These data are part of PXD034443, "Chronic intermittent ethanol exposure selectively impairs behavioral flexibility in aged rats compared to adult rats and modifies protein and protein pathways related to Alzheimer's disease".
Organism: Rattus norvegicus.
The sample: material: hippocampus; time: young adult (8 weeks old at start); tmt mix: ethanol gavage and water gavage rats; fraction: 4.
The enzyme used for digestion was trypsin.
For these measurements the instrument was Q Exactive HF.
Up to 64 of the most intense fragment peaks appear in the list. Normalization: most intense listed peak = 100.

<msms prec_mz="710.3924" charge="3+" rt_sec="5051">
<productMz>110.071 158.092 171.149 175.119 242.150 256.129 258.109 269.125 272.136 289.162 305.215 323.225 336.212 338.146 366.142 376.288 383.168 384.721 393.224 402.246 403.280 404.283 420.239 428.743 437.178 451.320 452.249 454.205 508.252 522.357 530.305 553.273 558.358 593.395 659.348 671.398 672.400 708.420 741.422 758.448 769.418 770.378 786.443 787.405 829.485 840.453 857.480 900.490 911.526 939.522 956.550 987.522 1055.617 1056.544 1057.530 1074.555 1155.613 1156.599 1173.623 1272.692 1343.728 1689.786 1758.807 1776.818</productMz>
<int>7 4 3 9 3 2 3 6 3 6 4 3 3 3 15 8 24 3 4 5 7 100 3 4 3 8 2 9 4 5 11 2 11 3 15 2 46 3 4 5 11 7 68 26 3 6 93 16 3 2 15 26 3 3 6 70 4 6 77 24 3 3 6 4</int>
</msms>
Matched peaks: 158.09 is y1-NH3, 175.12 is y1, 242.15 is internal LQ, 258.11 is internal QE, 269.13 is internal PGN, 272.14 is y2-NH3, 289.16 is y2, 305.22 is intact tag, 376.29 is a1, 383.17 is internal PGNN, 402.25 is y3, 404.28 is b1, 454.21 is internal PGNNA, 530.31 is y4, 553.27 is internal PGNNAV, 558.36 is b3, 659.35 is y5, 672.40 is b4, 758.45 is a5, 769.42 is b5-NH3, 770.38 is y6-NH3, 786.44 is b5, 787.41 is y6, 829.49 is a6, 840.45 is b6-NH3, 857.48 is b6, 900.49 is y7, 939.52 is b7-NH3, 956.55 is b7, 987.52 is y8, 1055.62 is b8, 1056.54 is y9-H2O, 1057.53 is y9-NH3, 1074.56 is y9, 1155.61 is y10-H2O, 1156.60 is y10-NH3, 1173.62 is y10, 1272.69 is y11, 1343.73 is y12
First choice: (tmtpro)-VPGNNAVVSSLQEQLNR
P(correct): 99%
Lower-ranked matches: none in contention
Molecular formula: C84[13C]7H154N26[15N]2O30; Monoisotopic mass: 2128.1561 Da; Mass error: -0.4 ppm; Explained intensity: 87%; Backbone bonds with an ion: 15 of 16; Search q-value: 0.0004; Organism: Rattus norvegicus; Precursor neutral mass: 2128.155 Da